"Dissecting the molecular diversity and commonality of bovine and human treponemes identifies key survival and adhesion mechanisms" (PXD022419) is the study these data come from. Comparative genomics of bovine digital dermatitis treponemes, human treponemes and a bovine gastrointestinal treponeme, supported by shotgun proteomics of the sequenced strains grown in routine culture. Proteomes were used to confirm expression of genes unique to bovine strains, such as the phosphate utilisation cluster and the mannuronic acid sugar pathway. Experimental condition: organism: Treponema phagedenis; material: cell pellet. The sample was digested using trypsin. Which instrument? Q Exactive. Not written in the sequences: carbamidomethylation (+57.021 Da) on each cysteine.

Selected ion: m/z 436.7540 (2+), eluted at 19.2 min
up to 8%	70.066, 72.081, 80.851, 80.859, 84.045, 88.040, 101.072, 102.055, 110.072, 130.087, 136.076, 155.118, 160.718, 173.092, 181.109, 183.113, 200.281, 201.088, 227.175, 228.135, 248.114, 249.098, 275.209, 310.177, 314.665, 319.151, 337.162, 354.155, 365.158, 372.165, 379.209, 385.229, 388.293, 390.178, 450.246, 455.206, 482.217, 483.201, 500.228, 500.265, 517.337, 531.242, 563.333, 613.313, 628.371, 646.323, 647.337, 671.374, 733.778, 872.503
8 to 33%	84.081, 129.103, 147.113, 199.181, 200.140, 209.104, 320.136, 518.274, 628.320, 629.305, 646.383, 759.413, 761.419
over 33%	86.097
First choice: LLQHAYK
Probability: 99%
Modified residues: none
Elemental formula: C41H65N11O10
Calculated mass: 871.4916 Da
Error: +2.1 ppm
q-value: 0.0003
Fragment ions:
84.045,imm Q-NH3
84.081,imm K-NH3
86.097,imm L/I
101.072,imm Q
110.072,imm H
129.103,y1-H2O+
130.087,y1-NH3+
136.076,imm Y
147.113,y1+
181.109,internal HA-CO
199.181,a2+
209.104,internal HA
227.175,b2+
310.177,y2+
337.162,internal QHA
372.165,internal HAY
379.209,internal LQH
450.246,internal LQHA
500.228,internal QHAY
500.265,y4-H2O+
518.274,y4+
563.333,b5+
629.305,y5-NH3+
646.323,y5+
759.413,y6+
872.503,p+